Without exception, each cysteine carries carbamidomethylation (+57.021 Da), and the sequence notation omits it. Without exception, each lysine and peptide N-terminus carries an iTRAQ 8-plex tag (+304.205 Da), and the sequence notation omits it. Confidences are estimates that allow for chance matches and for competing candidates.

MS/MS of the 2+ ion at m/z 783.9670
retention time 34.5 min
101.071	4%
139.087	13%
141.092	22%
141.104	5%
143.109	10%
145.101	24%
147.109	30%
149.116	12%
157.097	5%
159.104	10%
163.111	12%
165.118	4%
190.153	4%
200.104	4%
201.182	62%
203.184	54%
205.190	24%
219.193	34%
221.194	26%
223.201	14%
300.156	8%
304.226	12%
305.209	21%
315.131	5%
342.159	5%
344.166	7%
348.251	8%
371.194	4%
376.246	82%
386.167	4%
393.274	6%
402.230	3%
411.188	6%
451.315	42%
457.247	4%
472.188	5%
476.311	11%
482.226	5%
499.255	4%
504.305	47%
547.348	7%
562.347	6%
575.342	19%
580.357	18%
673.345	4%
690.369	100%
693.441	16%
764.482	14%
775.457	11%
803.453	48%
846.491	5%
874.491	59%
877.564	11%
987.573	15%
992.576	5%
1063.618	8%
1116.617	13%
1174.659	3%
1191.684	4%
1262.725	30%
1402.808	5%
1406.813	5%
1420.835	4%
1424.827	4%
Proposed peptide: AQADLALEK
P(correct): 0.99
Runners-up: none found
Calculated monoisotopic mass: 1565.9238 Da
Precursor error: -2.8 ppm
Intensity explained: 56%
Backbone bonds with an ion: 8 of 8
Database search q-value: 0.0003
Neutral mass: 1565.919 Da
Fragment annotation:
101.071 → Q immonium
200.104 → int. QA
300.156 → int. ADL
305.209 → intact tag
315.131 → int. QAD
348.251 → a1
376.246 → b1
451.315 → y1
476.311 → a2
504.305 → b2
547.348 → a3
562.347 → y2-H2O
575.342 → b3
580.357 → y2
673.345 → b4-NH3
690.369 → b4
693.441 → y3
764.482 → y4
775.457 → prec-NH3++
803.453 → b5
846.491 → a6
874.491 → b6
877.564 → y5
987.573 → b7
992.576 → y6
1063.618 → y7
1116.617 → b8
1174.659 → y8-NH3
1191.684 → y8

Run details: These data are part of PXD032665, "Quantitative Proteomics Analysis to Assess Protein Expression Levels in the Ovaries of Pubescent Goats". The sample was taken from Capra hircus. Sample details: strain: Anhui white goat; material: ovary; itraq mix: prepubertal and pubertal ovaries. Proteins were proteolysed with trypsin. Instrument used: Q Exactive HF.